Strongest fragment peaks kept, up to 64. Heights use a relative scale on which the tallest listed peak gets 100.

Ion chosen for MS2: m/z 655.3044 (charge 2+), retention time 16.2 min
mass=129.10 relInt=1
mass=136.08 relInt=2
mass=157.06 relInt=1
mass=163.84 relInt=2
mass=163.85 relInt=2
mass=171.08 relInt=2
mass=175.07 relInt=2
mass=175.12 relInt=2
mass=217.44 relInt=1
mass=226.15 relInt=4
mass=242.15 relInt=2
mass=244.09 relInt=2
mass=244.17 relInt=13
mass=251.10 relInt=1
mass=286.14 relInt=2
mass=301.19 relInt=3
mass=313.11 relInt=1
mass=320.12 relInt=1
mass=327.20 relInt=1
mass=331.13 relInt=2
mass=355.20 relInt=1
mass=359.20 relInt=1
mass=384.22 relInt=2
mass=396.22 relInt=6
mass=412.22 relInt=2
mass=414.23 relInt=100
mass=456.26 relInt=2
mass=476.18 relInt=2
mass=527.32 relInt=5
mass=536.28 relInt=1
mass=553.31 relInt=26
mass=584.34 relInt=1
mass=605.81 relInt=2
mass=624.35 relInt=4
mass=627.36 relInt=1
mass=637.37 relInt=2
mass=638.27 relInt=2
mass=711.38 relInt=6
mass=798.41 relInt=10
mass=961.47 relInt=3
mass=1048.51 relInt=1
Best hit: SSSSYSSAPPPSR
P(correct): 99%
Modifications: none
Monoisotopic mass: 1308.5946 Da
Precursor mass error: -0.3 ppm
Matched intensity: 29%
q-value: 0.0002
Precursor neutral mass: 1308.594 Da
Matched peaks:
136.08,immonium Y
157.06,b2-18
175.07,b2
175.12,y1
244.09,b3-18
331.13,b4-18
359.20,y3
456.26,y4
536.28,y5-17
553.31,y5
624.35,y6
711.38,y7
798.41,y8
961.47,y9
1048.51,y10

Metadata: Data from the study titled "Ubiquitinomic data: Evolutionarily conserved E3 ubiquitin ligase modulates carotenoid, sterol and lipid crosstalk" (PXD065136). Sample: Phaffia rhodozyma. Proteins were extracted from 12 h cultures in urea buffer, alkylated with iodoacetamide, digested with trypsin and desalted on C18. K-ε-GG peptides were enriched by antibody. Analysis used nanoLC C18 on a Q Exactive HF-X in positive mode, DDA top20 with HCD. Sample conditions: strain: CBS 6938; material: cells; time: 12 h culture; extract: K-ε-GG ubiquitin remnant peptide enrichment. The peptides result from digestion with trypsin. MS/MS on Q Exactive HF-X, fragmentation by HCD.